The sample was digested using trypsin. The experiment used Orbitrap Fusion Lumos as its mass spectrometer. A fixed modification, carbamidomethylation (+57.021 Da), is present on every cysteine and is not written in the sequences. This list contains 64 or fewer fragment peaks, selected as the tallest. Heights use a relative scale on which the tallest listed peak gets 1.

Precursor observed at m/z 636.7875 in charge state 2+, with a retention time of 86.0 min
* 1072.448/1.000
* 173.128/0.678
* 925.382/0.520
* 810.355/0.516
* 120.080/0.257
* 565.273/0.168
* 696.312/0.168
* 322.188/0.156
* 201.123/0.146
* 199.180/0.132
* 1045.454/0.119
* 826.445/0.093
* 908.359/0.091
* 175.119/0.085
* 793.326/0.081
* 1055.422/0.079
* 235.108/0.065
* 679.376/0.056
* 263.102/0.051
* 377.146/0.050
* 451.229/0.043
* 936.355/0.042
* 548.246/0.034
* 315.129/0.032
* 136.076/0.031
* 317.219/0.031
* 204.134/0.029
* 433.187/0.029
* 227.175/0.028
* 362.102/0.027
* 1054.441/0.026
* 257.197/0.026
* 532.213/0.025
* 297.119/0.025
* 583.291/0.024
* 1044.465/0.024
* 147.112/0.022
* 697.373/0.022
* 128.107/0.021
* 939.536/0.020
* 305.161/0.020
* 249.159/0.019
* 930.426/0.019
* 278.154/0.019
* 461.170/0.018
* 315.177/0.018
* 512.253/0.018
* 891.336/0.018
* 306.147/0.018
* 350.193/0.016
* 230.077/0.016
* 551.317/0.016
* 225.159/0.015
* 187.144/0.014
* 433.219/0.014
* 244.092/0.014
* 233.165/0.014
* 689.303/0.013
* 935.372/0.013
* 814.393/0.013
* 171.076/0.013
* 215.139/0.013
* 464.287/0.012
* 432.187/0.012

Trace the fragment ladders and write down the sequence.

The precursor is at m/z 636.7875, its charge is 2+, and its neutral mass is 1271.560 Da.

Reading the y ions from the C-terminus, with water plus a proton (19.018) as the start:
y1 175.119: +156.101 = R
y2 322.188: +147.069 = F
y3 451.229: +129.041 = E
y4 565.273: +114.044 = N
y5 696.312: +131.039 = M
y6 810.355: +114.043 = N
y7 925.382: +115.027 = D
y8 1072.448: +147.066 = F
Remainder from the last y ion to MH+: 200.12 = a gap, perhaps L/I + S, or T + V

Together the steps give [200.12 Da]FDNMNEFR, with each open stretch written as its mass.

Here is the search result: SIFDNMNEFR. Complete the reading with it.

200.12: SI, 200.116 by calculation
Total: 1271.560 Da calculated, 1271.560 Da from the precursor.

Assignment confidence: 99%
Ions assigned: 120.080 Imm-F | 173.128 a2 | 175.119 y1 | 201.123 b2 | 230.077 DN internal | 235.108 FD-CO internal | 244.092 NE internal | 263.102 FD internal | 305.161 y2-NH3 | 322.188 y2 | 377.146 FDN internal | 433.219 y3-H2O | 451.229 y3 | 548.246 y4-NH3 | 565.273 y4 | 696.312 y5 | 793.326 y6-NH3 | 810.355 y6 | 908.359 y7-NH3 | 925.382 y7 | 1054.441 y8-H2O | 1055.422 y8-NH3 | 1072.448 y8